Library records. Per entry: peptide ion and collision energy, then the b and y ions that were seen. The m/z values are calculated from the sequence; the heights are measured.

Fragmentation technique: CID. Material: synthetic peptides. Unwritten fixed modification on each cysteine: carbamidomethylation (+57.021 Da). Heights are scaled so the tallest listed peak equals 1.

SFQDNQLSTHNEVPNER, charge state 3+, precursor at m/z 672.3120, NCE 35
Peak: 235.108 / 0.07 [b2]
Peak: 258.132 / 0.02 [y4^2]
Peak: 304.162 / 0.01 [y2]
Peak: 307.666 / 0.01 [y5^2]
Peak: 363.166 / 0.03 [b3]
Peak: 372.188 / 0.01 [y6^2]
Peak: 418.204 / 0.01 [y3]
Peak: 429.209 / 0.01 [y7^2]
Peak: 478.193 / 0.03 [b4]
Peak: 497.739 / 0.05 [y8^2]
Peak: 515.257 / 0.39 [y4]
Peak: 548.263 / 0.07 [y9^2]
Peak: 579.762 / 0.01 [b10^2]
Peak: 591.779 / 0.22 [y10^2]
Peak: 592.236 / 0.16 [b5]
Peak: 614.326 / 0.09 [y5]
Peak: 636.784 / 0.01 [b11^2]
Peak: 648.321 / 0.11 [y11^2]
Peak: 701.305 / 0.10 [b12^2]
Peak: 712.350 / 0.05 [y12^2]
Peak: 720.295 / 0.03 [b6]
Peak: 743.368 / 0.07 [y6]
Peak: 750.839 / 0.17 [b13^2]
Peak: 769.371 / 0.20 [y13^2]
Peak: 799.366 / 0.01 [b14^2]
Peak: 826.885 / 0.69 [y14^2]
Peak: 833.379 / 0.04 [b7]
Peak: 857.411 / 0.03 [y7]
Peak: 890.914 / 1.00 [y15^2]
Peak: 920.411 / 0.01 [b8]
Peak: 920.908 / 0.01 [b16^2]
Peak: 964.448 / 0.01 [y16^2]
Peak: 994.470 / 0.01 [y8]
Peak: 1021.458 / 0.01 [b9]
Peak: 1095.518 / 0.01 [y9]
Peak: 1158.517 / 0.01 [b10]
Peak: 1182.550 / 0.01 [y10]
Peak: 1295.634 / 0.01 [y11]
Peak: 1401.603 / 0.01 [b12]
Peak: 1500.671 / 0.01 [b13]

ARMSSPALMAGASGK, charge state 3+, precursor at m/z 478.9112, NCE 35
Peak: 146.087 / 0.01 [y3^2]
Peak: 147.113 / 0.01 [y1]
Peak: 180.097 / 0.01 [b3^2]
Peak: 204.134 / 0.02 [y2]
Peak: 210.116 / 0.01 [y5^2]
Peak: 228.146 / 0.01 [b2]
Peak: 245.635 / 0.02 [y6^2]
Peak: 267.129 / 0.01 [b5^2]
Peak: 291.166 / 0.07 [y3]
Peak: 311.155 / 0.15 [y7^2]
Peak: 351.174 / 0.08 [b7^2]
Peak: 359.186 / 0.03 [b3]
Peak: 362.203 / 0.05 [y4]
Peak: 367.697 / 0.17 [y8^2]
Peak: 403.215 / 0.05 [y9^2]
Peak: 407.716 / 0.55 [b8^2]
Peak: 419.225 / 0.51 [y5]
Peak: 446.218 / 0.07 [b4]
Peak: 451.742 / 0.03 [y10^2]
Peak: 473.236 / 0.40 [b9^2]
Peak: 490.262 / 0.39 [y6]
Peak: 495.258 / 0.02 [y11^2]
Peak: 508.754 / 1.00 [b10^2]
Peak: 533.250 / 0.03 [b5]
Peak: 537.265 / 0.13 [b11^2]
Peak: 538.774 / 0.17 [y12^2]
Peak: 572.784 / 0.16 [b12^2]
Peak: 604.294 / 0.03 [y13^2]
Peak: 621.302 / 0.22 [y7]
Peak: 630.303 / 0.02 [b6]
Peak: 644.810 / 0.08 [b14^2]
Peak: 682.345 / 0.05 [y14^2]
Peak: 701.340 / 0.11 [b7]
Peak: 734.387 / 0.05 [y8]
Peak: 805.424 / 0.02 [y9]
Peak: 814.424 / 0.14 [b8]
Peak: 902.476 / 0.01 [y10]
Peak: 945.464 / 0.01 [b9]
Peak: 989.508 / 0.01 [y11]
Peak: 1016.502 / 0.01 [b10]

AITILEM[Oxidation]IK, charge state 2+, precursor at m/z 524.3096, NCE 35
Peak: 147.113 / 0.01 [y1]
Peak: 185.128 / 0.19 [b2]
Peak: 260.197 / 0.03 [y2]
Peak: 286.176 / 0.17 [b3]
Peak: 325.183 / 0.01 [y5^2]
Peak: 399.260 / 0.17 [b4]
Peak: 407.232 / 0.15 [y3]
Peak: 432.249 / 0.47 [y7^2]
Peak: 488.791 / 0.02 [y8^2]
Peak: 512.344 / 0.27 [b5]
Peak: 536.275 / 0.51 [y4]
Peak: 641.387 / 0.08 [b6]
Peak: 649.359 / 0.69 [y5]
Peak: 762.443 / 0.31 [y6]
Peak: 788.422 / 0.04 [b7]
Peak: 863.491 / 1.00 [y7]
Peak: 901.506 / 0.20 [b8]
Peak: 976.575 / 0.01 [y8]

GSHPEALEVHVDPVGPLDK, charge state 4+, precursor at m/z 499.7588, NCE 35
Peak: 147.113 / 0.01 [y1]
Peak: 190.090 / 0.01 [b4^2]
Peak: 236.642 / 0.06 [y4^2]
Peak: 262.140 / 0.01 [y2]
Peak: 265.153 / 0.14 [y5^2]
Peak: 282.120 / 0.01 [b3]
Peak: 290.130 / 0.01 [b6^2]
Peak: 314.687 / 0.01 [y6^2]
Peak: 346.672 / 0.02 [b7^2]
Peak: 353.174 / 0.01 [b10^3]
Peak: 359.529 / 0.01 [y10^3]
Peak: 363.213 / 0.02 [y7^2]
Peak: 375.224 / 0.03 [y3]
Peak: 379.172 / 0.01 [b4]
Peak: 386.196 / 0.02 [b11^3]
Peak: 392.552 / 0.01 [y11^3]
Peak: 411.193 / 0.02 [b8^2]
Peak: 424.539 / 0.02 [b12^3]
Peak: 435.566 / 0.01 [y12^3]
Peak: 456.890 / 0.15 [b13^3]
Peak: 460.727 / 0.01 [b9^2]
Peak: 470.261 / 0.02 [y9^2]
Peak: 472.277 / 0.22 [y4]
Peak: 473.261 / 0.08 [y13^3]
Peak: 489.912 / 0.25 [b14^3]
Peak: 508.215 / 0.01 [b5]
Peak: 508.920 / 0.05 [b15^3]
Peak: 529.257 / 0.55 [b10^2]
Peak: 529.298 / 0.55 [y5]
Peak: 539.954 / 0.01 [y15^3]
Peak: 541.271 / 0.01 [b16^3]
Peak: 572.305 / 0.02 [y16^3]
Peak: 578.791 / 0.01 [b11^2]
Peak: 578.965 / 0.01 [b17^3]
Peak: 579.252 / 0.02 [b6]
Peak: 588.325 / 0.04 [y11^2]
Peak: 617.307 / 0.02 [b18^3]
Peak: 628.366 / 0.03 [y6]
Peak: 636.304 / 0.25 [b12^2]
Peak: 647.002 / 0.01 [y18^3]
Peak: 652.846 / 0.06 [y12^2]
Peak: 684.831 / 1.00 [b13^2]
Peak: 692.336 / 0.01 [b7]
Peak: 709.388 / 0.01 [y13^2]
Peak: 725.419 / 0.02 [y7]
Peak: 734.365 / 0.22 [b14^2]
Peak: 744.906 / 0.01 [y14^2]
Peak: 762.876 / 0.08 [b15^2]
Peak: 811.402 / 0.01 [b16^2]
Peak: 821.379 / 0.01 [b8]
Peak: 840.446 / 0.01 [y8]
Peak: 920.447 / 0.01 [b9]
Peak: 926.484 / 0.01 [y17^2]
Peak: 939.515 / 0.01 [y9]

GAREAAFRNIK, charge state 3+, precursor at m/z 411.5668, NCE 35
Peak: 129.066 / 0.12 [b2]
Peak: 143.087 / 0.05 [b3^2]
Peak: 147.113 / 0.10 [y1]
Peak: 187.624 / 0.01 [y3^2]
Peak: 243.127 / 0.02 [b5^2]
Peak: 260.197 / 0.02 [y2]
Peak: 265.674 / 0.01 [y4^2]
Peak: 278.646 / 0.02 [b6^2]
Peak: 285.167 / 0.06 [b3]
Peak: 339.208 / 0.06 [y5^2]
Peak: 352.180 / 0.01 [b7^2]
Peak: 374.240 / 0.02 [y3]
Peak: 374.727 / 0.04 [y6^2]
Peak: 414.210 / 0.01 [b4]
Peak: 430.230 / 0.10 [b8^2]
Peak: 474.767 / 0.06 [y8^2]
Peak: 485.247 / 0.09 [b5]
Peak: 487.252 / 0.76 [b9^2]
Peak: 543.794 / 1.00 [b10^2]
Peak: 552.817 / 0.58 [y9^2]
Peak: 556.284 / 0.09 [b6]
Peak: 588.336 / 0.01 [y10^2]
Peak: 677.409 / 0.05 [y5]
Peak: 703.352 / 0.02 [b7]
Peak: 748.446 / 0.01 [y6]
Peak: 819.484 / 0.01 [y7]
Peak: 859.453 / 0.01 [b8]
Peak: 948.526 / 0.01 [y8]
Peak: 973.496 / 0.01 [b9]

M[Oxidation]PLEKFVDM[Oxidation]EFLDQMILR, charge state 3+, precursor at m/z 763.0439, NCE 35
Peak: 245.095 / 0.03 [b2]
Peak: 288.203 / 0.15 [y2]
Peak: 308.162 / 0.03 [b5^2]
Peak: 330.697 / 0.05 [y5^2]
Peak: 358.180 / 0.11 [b3]
Peak: 388.210 / 0.03 [y6^2]
Peak: 401.287 / 0.25 [y3]
Peak: 431.231 / 0.07 [b7^2]
Peak: 444.752 / 0.07 [y7^2]
Peak: 487.222 / 0.25 [b4]
Peak: 518.286 / 0.10 [y8^2]
Peak: 532.328 / 0.34 [y4]
Peak: 562.262 / 0.12 [b9^2]
Peak: 582.808 / 0.08 [y9^2]
Peak: 615.317 / 0.13 [b5]
Peak: 626.783 / 0.37 [b10^2]
Peak: 656.325 / 0.22 [y10^2]
Peak: 660.386 / 0.47 [y5]
Peak: 700.317 / 0.80 [b11^2]
Peak: 713.839 / 0.35 [y11^2]
Peak: 775.413 / 0.93 [y6]
Peak: 814.373 / 0.39 [b13^2]
Peak: 836.907 / 0.11 [y13^2]
Peak: 861.454 / 0.29 [b7]
Peak: 878.402 / 0.33 [b14^2]
Peak: 888.497 / 1.00 [y7]
Peak: 900.955 / 0.28 [y14^2]
Peak: 943.922 / 0.20 [b15^2]
Peak: 965.476 / 0.33 [y15^2]
Peak: 976.481 / 0.23 [b8]
Peak: 1000.464 / 0.30 [b16^2]
Peak: 1022.018 / 0.25 [y16^2]
Peak: 1035.566 / 0.37 [y8]
Peak: 1057.006 / 0.26 [b17^2]
Peak: 1070.544 / 0.31 [y17^2]
Peak: 1123.516 / 0.12 [b9]
Peak: 1164.608 / 0.18 [y9]
Peak: 1252.559 / 0.10 [b10]
Peak: 1311.644 / 0.06 [y10]
Peak: 1399.627 / 0.03 [b11]
Peak: 1426.671 / 0.01 [y11]
Peak: 1512.711 / 0.02 [b12]
Peak: 1627.738 / 0.01 [b13]
Peak: 1999.921 / 0.01 [b16]

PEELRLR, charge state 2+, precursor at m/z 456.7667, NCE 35
Peak: 175.119 / 0.20 [y1]
Peak: 227.103 / 0.17 [b2]
Peak: 279.198 / 0.49 [y4^2]
Peak: 288.203 / 0.14 [y2]
Peak: 313.169 / 0.02 [b5^2]
Peak: 343.719 / 1.00 [y5^2]
Peak: 356.145 / 0.17 [b3]
Peak: 369.711 / 0.04 [b6^2]
Peak: 408.240 / 0.16 [y6^2]
Peak: 444.304 / 0.05 [y3]
Peak: 469.229 / 0.02 [b4]
Peak: 557.388 / 0.18 [y4]
Peak: 625.330 / 0.20 [b5]
Peak: 686.431 / 0.12 [y5]
Peak: 738.414 / 0.25 [b6]
Peak: 815.473 / 0.06 [y6]